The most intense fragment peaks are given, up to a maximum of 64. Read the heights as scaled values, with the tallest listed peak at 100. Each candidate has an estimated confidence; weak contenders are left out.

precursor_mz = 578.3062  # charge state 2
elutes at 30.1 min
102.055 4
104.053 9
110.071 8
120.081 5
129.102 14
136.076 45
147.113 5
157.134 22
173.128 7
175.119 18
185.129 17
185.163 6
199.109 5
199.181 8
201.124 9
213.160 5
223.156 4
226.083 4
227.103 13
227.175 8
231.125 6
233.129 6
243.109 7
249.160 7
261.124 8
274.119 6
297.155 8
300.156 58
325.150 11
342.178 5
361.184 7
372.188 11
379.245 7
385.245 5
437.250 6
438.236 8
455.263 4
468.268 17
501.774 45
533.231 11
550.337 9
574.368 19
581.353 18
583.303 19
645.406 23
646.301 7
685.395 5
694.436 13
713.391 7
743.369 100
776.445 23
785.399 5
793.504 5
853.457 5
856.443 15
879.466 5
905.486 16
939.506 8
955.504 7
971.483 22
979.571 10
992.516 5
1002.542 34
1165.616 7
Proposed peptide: ALDLPLGDADR [almost certain, 99%]
Modified residues: none; Explained intensity: 31%; Bonds covered: 6 of 10; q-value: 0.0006; Protein: DNA polymerase III subunit alpha (Celly_1702, F0RAX0); Location: 752-762; Residues the ladder does not order: A1-L2, P5-L6, G7-D8, A9-D10
Ion assignments: 157.134 = a2 | 175.119 = y1 | 185.129 = b2 | 300.156 = b3 | 361.184 = y3 | 372.188 = y7++ | 533.231 = y5 | 743.369 = y7 | 971.483 = y9
Likely co-fragmented peptide: QNVLIYPEMAGTLKR, 3+, precursor 578.32. Ions: 243.109 = b2 | 342.178 = b3 | 455.263 = b4 | 574.368 = y5 | 645.406 = y6 | 776.445 = y7 | 905.486 = y8 | 1002.542 = y9

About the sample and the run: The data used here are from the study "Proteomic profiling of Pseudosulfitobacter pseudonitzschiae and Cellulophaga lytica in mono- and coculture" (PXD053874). The study's record names Cellulophaga lytica and Pseudosulfitobacter pseudonitzschiae. Enzymatic digestion was performed using trypsin. Instrument: Orbitrap Exploris 480, HCD.